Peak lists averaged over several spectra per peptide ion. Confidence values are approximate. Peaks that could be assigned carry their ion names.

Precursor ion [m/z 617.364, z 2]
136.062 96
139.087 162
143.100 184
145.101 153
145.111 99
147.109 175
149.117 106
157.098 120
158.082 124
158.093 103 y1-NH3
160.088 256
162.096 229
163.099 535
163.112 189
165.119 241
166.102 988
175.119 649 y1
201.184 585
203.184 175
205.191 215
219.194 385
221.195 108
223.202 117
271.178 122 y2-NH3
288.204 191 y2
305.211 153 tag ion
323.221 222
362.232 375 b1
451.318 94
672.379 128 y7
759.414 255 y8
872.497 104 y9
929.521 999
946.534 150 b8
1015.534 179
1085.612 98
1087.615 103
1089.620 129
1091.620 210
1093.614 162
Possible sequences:
1) [+304.2054]-GISGQAGAIR	confident
Modifications: an iTRAQ 8-plex tag on the N-terminus; Formula: C45[13C]7H92N17[15N]O16; Calculated mass: 1232.7144 Da; Protein's organism: Escherichia coli

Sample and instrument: Species of origin: Escherichia coli. Precursor fragmentation: HCD.